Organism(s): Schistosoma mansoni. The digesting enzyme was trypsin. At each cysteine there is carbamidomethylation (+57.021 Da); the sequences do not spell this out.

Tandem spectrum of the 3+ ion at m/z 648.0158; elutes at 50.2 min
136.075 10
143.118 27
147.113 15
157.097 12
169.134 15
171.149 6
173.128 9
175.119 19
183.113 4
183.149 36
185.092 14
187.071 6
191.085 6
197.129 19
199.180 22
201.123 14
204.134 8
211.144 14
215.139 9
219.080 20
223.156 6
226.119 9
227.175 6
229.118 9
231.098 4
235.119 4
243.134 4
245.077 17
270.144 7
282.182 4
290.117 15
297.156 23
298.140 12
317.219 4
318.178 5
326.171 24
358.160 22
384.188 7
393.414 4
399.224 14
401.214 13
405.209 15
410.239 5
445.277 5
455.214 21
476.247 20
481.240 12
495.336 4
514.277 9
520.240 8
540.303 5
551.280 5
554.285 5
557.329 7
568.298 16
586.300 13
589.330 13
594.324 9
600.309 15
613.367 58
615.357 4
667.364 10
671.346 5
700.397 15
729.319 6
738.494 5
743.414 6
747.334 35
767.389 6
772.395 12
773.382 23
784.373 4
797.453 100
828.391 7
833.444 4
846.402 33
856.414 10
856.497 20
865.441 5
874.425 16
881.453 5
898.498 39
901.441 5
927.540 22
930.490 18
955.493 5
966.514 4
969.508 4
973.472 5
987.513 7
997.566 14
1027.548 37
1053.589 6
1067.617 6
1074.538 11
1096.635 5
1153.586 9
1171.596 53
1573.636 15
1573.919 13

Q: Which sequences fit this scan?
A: M[+15.9949]AALESAGVVVTPSPAQIGK - 0.99

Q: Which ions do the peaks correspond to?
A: 147.113 y1; 191.085 a2; 204.134 y2; 219.080 b2; 226.119 b3-CH4SO; 290.117 b3; 297.156 int. PAQ; 317.219 y3; 384.188 int. SPAQ; 410.239 int. PAQI; 445.277 y4; 481.240 int. PSPAQ; 540.303 y11-NH3(2+); 594.324 int. PSPAQI; 613.367 y6; 700.397 y7; 729.319 b8-H2O; 747.334 b8; 797.453 y8; 828.391 b9-H2O; 846.402 b9; 898.498 y9; 997.566 y10; 1096.635 y11